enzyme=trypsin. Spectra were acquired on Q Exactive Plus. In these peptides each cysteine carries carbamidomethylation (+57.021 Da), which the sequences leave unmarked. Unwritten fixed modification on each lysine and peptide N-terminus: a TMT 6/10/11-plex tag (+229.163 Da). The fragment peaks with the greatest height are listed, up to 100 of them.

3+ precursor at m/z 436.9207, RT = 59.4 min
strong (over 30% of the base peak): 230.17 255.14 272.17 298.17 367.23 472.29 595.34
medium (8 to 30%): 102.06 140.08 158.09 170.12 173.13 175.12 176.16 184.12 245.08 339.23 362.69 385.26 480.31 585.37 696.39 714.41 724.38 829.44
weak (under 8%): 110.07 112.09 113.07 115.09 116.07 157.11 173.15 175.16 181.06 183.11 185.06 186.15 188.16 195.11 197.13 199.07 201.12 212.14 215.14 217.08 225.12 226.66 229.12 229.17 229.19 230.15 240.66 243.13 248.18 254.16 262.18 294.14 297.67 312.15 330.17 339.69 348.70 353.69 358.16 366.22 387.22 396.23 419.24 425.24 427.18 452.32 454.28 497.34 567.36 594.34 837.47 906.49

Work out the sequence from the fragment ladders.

Precursor at m/z 436.9207 and 3+, hence neutral mass 1307.740 Da.

The y series is read from the C-terminus and starts from water plus a proton (19.018):
y1 175.12: +156.10 = R
y2 272.17: +97.05 = P
y3 385.26: +113.09 = L/I
y4 472.29: +87.03 = S
y5 585.37: +113.08 = L/I
y6 714.41: +129.04 = E
y7 829.44: +115.03 = D
Step from the final y ion to the whole peptide (MH+): 479.31 = a gap that may be H + L/I, after taking off the terminal +229.16 (this step gives no order)

Here is the b series, read from the N-terminus and starting from a proton (1.007):
b1 367.23: +366.22 = H with the terminal +229.16
b2 480.31: +113.08 = L/I
b3 595.34: +115.03 = D
b4 724.38: +129.04 = E
b5 837.47: +113.09 = L/I

Peptide: HIDELSLPR | calculated mass: 1307.740 Da. The masses do not tell L from I, so that choice is not read from the ladders.

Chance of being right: 99%
Fragment assignments:
367.23	b1
472.29	y4
298.17	b3^2
255.14	y2-NH3
230.17	whole tag
272.17	y2
595.34	b3
175.12	y1
339.23	a1
585.37	y5
724.38	b4
184.12	b1^2
102.06	imm(E)
385.26	y3
173.13	int(LS-CO)
362.69	b4^2
480.31	b2
714.41	y6
245.08	int(DE)
829.44	y7
158.09	y1-NH3
201.12	int(LS)
112.09	imm(R-NH3)
229.12	int(ID)
217.08	int(DE-CO)
353.69	b4-H2O^2
110.07	imm(H)
312.15	int(ELS-H2O)
215.14	int(EL-CO)
358.16	int(IDE)
452.32	a2
240.66	b2^2
419.24	b5^2
454.28	y4-H2O
183.11	int(LS-H2O)
837.47	b5
157.11	y1-H2O
254.16	y2-H2O
906.49	b6-H2O
243.13	int(EL)
225.12	int(EL-H2O)
567.36	y5-H2O
330.17	int(ELS)